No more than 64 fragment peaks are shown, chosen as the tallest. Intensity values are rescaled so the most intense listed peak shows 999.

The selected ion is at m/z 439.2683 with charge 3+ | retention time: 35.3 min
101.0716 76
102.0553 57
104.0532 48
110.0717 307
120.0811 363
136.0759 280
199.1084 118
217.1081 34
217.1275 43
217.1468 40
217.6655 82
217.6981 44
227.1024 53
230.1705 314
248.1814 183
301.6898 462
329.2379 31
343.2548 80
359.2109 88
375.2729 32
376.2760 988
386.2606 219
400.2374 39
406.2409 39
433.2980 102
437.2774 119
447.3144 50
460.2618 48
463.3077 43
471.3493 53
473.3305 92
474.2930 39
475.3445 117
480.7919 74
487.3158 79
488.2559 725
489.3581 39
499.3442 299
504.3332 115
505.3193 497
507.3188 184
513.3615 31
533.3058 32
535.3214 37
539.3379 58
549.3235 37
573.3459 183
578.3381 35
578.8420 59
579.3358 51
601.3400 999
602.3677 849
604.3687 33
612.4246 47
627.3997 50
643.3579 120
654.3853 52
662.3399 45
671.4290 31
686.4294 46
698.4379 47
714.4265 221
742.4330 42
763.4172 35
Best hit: [TMT6plex]-EELIPEK[TMT6plex] [probable]; [TMT6plex]-EELLPEK[TMT6plex] [outside chance]
Mass alone cannot separate the I and L versions.
Modifications: a TMT 6/10/11-plex tag on the N-terminus and a TMT 6/10/11-plex tag on K7 | Elemental formula: C54[13C]8H104N10[15N]2O18 | Theoretical neutral mass: 1314.7801 Da | Precursor error: +2.3 ppm | Intensity explained: 57% | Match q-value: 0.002 | Neutral mass: 1314.783 Da | Residues the ladder does not order: none
Fragment matches under the best match:
102.0553	immonium E
199.1084	internal PE-CO
227.1024	internal PE
230.1705	intact tag
301.6898	y3²⁺
359.2109	b1
376.2760	y1
460.2618	a2
488.2559	b2
505.3193	y2
573.3459	a3
601.3400	b3
602.3677	y3
686.4294	a4
714.4265	b4

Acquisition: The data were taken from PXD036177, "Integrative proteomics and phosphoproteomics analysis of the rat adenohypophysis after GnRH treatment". Species sampled: Rattus norvegicus. Sample details: material: adenohypophysis; multiplexed conditions: negative control and GnRH (gonadorelin) treated. Proteolysis: trypsin. Mass spectrometer: Q Exactive HF. Fragmentation method: HCD.